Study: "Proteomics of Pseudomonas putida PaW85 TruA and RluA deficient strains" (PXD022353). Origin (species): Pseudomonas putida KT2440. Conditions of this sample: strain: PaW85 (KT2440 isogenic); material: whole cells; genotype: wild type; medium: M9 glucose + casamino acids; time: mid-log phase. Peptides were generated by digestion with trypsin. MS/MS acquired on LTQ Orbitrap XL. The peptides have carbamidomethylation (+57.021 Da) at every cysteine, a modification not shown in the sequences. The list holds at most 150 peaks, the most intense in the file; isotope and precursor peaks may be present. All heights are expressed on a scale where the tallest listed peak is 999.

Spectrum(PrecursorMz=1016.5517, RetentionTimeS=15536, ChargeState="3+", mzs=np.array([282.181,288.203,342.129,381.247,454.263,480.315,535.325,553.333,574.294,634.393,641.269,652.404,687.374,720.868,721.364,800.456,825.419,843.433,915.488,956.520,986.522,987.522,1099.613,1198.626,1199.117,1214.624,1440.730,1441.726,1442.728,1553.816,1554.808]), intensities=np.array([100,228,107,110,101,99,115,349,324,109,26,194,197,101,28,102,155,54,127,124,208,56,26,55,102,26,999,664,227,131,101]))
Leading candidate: ATPIAVVPFGLQGGSVLPEDIADIIGNDLR
Chance of being right: 90%
Runners-up: none found
Formula: C137H223N35O43
Share of listed intensity explained: 91%
Bond coverage: 13 of 29
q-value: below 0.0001
Protein match: Tol-Pal system protein TolB (tolB, P0A173)
Protein's organism: Pseudomonas putida
Observed mass: 3046.633 Da
Interpreted peaks:
| m/z | ion |
|---|---|
| 282.181 | internal PIA |
| 288.203 | y2 |
| 342.129 | internal PED |
| 381.247 | internal PIAV |
| 454.263 | b5 |
| 480.315 | internal PIAVV |
| 535.325 | b6-H2O |
| 553.333 | b6 |
| 574.294 | y5 |
| 634.393 | b7-H2O |
| 652.404 | b7 |
| 687.374 | y6 |
| 720.868 | y13²⁺ |
| 721.364 | y13²⁺ 13C |
| 800.456 | y7 |
| 915.488 | y8 |
| 986.522 | y9 |
| 987.522 | y9 13C |
| 1099.613 | y10 |
| 1198.626 | y23²⁺ |
| 1214.624 | y11 |
| 1440.730 | y13 |
| 1441.726 | y13 13C |
| 1442.728 | y13 13C2 |
| 1553.816 | y14 |
| 1554.808 | y14 13C |